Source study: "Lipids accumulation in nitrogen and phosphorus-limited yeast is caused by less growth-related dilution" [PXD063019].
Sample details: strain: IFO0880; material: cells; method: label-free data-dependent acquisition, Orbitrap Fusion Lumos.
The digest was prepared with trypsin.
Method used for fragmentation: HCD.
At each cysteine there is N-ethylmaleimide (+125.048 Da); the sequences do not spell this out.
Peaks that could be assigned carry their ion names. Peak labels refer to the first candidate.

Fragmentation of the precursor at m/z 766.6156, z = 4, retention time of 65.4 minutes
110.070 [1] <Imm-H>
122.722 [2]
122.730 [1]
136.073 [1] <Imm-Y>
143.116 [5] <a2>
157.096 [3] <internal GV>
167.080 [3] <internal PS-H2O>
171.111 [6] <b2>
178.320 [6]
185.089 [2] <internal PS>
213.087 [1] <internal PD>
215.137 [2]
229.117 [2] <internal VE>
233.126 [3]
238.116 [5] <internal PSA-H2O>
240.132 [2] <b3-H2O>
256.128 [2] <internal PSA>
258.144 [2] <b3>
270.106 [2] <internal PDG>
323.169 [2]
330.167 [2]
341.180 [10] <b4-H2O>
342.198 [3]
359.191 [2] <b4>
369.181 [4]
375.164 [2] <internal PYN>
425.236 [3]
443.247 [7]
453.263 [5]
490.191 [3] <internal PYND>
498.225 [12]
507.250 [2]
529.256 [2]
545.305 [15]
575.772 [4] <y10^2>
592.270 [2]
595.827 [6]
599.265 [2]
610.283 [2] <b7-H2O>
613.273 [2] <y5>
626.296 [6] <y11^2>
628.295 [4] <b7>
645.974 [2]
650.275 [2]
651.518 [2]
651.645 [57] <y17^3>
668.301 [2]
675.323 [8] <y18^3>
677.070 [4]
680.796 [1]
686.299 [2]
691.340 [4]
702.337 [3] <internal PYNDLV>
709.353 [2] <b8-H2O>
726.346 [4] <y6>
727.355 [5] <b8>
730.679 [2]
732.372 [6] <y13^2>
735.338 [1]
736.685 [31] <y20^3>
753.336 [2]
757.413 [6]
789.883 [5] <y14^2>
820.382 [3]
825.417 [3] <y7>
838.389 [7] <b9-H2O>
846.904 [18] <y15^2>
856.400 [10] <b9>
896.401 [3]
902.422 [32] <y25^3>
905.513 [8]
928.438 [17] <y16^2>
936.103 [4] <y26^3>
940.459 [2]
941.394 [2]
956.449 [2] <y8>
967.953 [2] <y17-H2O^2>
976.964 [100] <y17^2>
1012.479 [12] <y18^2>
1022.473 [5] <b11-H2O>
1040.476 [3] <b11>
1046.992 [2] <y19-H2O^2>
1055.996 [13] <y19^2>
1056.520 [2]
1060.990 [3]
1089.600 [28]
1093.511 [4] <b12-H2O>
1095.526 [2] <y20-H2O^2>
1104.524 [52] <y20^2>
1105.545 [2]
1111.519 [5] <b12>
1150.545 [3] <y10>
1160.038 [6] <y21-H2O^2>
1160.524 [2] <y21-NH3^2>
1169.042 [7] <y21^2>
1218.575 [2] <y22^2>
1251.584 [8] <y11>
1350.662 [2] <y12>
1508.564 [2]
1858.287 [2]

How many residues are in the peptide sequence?
Peptide length = 29 residues.

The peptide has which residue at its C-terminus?
The residue is arginine (R).

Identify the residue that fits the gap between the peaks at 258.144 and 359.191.
gap=101.047; residue=threonine (T); residue mass=101.048

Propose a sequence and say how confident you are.
VASTPDGVEPSAPYNDLVTHGMVLDEHGR
How sure: 99%